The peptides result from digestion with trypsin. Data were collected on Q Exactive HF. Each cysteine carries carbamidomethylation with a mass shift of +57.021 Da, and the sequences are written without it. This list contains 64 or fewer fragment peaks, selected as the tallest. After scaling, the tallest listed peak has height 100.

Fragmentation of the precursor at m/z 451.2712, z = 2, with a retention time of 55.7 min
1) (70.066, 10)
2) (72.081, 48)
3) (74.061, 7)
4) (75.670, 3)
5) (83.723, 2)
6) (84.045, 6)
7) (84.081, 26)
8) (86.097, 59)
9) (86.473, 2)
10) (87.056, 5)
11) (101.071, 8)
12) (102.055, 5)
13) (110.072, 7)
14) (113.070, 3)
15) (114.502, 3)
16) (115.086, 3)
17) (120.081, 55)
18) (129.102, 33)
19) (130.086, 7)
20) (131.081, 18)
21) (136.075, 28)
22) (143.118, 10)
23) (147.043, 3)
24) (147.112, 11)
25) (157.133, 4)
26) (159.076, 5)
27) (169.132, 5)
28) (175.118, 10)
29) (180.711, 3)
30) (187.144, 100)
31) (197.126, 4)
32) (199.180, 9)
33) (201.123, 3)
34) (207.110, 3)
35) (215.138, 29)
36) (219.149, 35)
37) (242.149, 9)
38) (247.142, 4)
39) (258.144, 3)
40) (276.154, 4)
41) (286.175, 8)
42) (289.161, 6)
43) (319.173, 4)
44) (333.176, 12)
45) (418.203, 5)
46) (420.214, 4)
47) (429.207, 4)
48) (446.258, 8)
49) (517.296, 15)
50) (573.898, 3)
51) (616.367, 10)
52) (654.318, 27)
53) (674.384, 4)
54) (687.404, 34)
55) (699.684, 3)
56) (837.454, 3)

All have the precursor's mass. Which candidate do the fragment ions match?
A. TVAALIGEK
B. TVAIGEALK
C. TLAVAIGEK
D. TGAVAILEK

C. How many b and y ions match? 5 for A, 3 for B, 9 for C and 3 for D.

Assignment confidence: confident, 99%
Fragment annotation: y1 +K at 147.112, y2 +E at 276.154, y3 +G at 333.176, y4 +I at 446.258, y5 +A at 517.296, y6 +V at 616.367, y7 +A at 687.404, b2 +TL at 215.138, b3 +A at 286.175, y1-H2O at 129.102, y1-NH3 at 130.086, y2-H2O at 258.144, b2-H2O at 197.126, a1 at 74.061, a2 at 187.144, int AVA at 242.149, immonium V at 72.081, immonium E-H2O at 84.045, immonium K-NH3 at 84.081, immonium L/I at 86.097, immonium E at 102.055